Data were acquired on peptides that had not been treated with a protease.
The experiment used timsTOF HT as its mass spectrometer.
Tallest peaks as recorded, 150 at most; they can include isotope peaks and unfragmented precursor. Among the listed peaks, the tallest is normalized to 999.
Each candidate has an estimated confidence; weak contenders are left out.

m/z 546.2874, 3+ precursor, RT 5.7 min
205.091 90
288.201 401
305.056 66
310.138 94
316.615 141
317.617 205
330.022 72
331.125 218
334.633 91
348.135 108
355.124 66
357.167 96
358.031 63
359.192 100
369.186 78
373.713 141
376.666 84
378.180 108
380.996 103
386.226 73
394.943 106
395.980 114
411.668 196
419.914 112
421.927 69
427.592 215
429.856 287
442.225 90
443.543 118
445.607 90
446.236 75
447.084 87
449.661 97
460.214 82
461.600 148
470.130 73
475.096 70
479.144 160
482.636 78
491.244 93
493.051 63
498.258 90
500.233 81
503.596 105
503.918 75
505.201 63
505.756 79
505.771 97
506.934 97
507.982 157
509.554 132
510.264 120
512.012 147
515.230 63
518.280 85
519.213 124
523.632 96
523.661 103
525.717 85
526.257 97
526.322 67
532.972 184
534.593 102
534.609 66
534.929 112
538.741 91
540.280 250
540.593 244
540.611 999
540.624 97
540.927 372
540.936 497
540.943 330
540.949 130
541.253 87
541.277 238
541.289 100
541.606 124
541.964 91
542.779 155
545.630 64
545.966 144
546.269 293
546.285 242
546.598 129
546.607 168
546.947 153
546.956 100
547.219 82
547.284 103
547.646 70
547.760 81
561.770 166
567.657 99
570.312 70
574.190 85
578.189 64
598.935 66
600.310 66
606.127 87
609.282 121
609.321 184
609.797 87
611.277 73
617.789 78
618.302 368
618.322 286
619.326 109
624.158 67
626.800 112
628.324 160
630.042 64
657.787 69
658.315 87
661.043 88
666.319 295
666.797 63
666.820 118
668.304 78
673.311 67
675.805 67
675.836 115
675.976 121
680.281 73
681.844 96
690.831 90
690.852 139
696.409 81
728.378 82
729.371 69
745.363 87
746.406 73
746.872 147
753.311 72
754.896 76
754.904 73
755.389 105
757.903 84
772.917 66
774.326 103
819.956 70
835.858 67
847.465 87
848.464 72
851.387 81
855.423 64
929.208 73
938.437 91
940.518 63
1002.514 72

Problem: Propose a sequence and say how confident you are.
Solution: QKQNQYTKTNDIR
How sure: 99%
Not ruled out: nothing close

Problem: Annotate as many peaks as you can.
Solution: y(2) 288.201, y(5) 618.322, y(6) 746.406, y(6)^2 373.713, y(7) 847.465, y(8)^2 505.771, y(11)^2 690.852, y(12)^2 754.896, y(12)^3 503.596, b(8)^2 510.264, y(5)-H2O 600.310, y(10)-NH3^2 618.302, y(11)-H2O^2 681.844, b(5)-H2O 609.321, b(8)-NH3 1002.514, b(11)-H2O^2 666.319, parent-H2O^3 540.280, parent-NH3^3 540.611, parent^3 546.285, internal TND 331.125, y(5) 13C 619.326, b(11)-H2O^2 13C 666.820, y(7) 13C 848.464